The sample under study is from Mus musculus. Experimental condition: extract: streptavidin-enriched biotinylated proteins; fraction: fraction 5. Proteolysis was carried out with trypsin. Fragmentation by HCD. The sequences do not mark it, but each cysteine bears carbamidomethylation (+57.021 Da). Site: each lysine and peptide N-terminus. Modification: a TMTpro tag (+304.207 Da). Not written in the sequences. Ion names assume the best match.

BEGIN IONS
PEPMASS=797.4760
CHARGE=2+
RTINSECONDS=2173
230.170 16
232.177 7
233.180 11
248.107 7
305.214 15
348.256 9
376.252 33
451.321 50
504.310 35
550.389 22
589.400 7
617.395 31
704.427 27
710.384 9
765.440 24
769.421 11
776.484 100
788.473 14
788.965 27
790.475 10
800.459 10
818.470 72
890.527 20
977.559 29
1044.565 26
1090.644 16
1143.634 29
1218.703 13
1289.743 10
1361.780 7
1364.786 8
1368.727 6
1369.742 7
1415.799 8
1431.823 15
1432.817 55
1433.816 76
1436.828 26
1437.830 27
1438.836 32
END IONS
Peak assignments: y1 (451.321), y2 (550.389), y4 (776.484), y5 (890.527), y6 (977.559), y7 (1090.644), y8 (1218.703), b1 (376.252), b2 (504.310), b3 (617.395), b4 (704.427), b5 (818.470), b7 (1044.565), b8 (1143.634), b5-H2O (800.459), a1 (348.256), a3 (589.400), a5 (790.475), precursor-H2O 2+ (788.473), precursor-NH3 2+ (788.965), intact tag (305.214)
What it could be: {"AQLSNPEVK": 0.99}
Elemental formula: C58[13C]14H122N14[15N]4O21
Theoretical neutral mass: 1592.9383 Da
Precursor error: -0.5 ppm
Bonds covered: 7 of 8
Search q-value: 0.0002
Taxon: Mus musculus
Measured neutral mass: 1592.937 Da
Stretches of unproven order: P6-E7